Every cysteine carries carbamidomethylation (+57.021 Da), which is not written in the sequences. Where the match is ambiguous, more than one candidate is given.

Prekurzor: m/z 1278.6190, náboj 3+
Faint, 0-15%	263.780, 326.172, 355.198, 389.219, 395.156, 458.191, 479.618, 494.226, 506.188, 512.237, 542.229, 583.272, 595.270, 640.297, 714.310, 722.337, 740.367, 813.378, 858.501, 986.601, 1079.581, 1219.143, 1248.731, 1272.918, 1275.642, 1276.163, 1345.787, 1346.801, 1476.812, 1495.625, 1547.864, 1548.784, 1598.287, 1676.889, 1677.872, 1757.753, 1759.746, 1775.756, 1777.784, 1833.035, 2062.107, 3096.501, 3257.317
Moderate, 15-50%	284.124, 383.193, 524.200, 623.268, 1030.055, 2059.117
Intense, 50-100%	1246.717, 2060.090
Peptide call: QEGPEVVDSDDLNDYVPEGVEAMVPYKGSVVEIVR (90%)
Theoretical neutral mass: 3832.8353 Da; Backbone bonds with an ion: 11 of 34; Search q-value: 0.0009; Protein match: Inosine-5'-monophosphate dehydrogenase (guaB, A0A060HU17); Protein positions: 397-431; Taxon: Nitrososphaera viennensis; Measured neutral mass: 3832.835 Da; Order taken from the database: Q1-V6, V7-L12, N13-Y15, P17-V20, P25-Y26, G28-R35
Explained peaks:
- y11, 1246.717
- b5-NH3, 524.200
- y19²⁺, 1030.055
- y19, 2059.117
- internal EGP, 284.124
- b6-NH3, 623.268
- internal GPEV, 383.193
- internal PEGVEA, 583.272
- internal PEGVE, 512.237
- b16-H2O, 1757.753
- y8, 858.501
- b7-NH3, 722.337
- b16, 1775.756
- b6, 640.297
- internal PEV, 326.172
- y14, 1547.864
- y12, 1345.787
- y15, 1676.889
- y20²⁺, 1079.581
- y23²⁺, 1275.642
- b4-NH3, 395.156
- internal PYK, 389.219
- precursor-NH3³⁺, 1272.918
- y13, 1476.812
- b14-H2O, 1495.625
- y9, 986.601
- internal DDLN, 458.191

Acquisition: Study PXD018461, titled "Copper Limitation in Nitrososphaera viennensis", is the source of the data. Organism(s): Nitrososphaera viennensis EN76. Sample details: strain: EN76; material: cells; treatment: copper limitation (TETA chelator); time: 13 days; extract: TRIzol protein extract. Proteins were digested with trypsin. The mass spectrometer used for acquisition was Q Exactive Plus. Processing: isotope clusters collapsed and converted to charge 1; other peaks left as measured.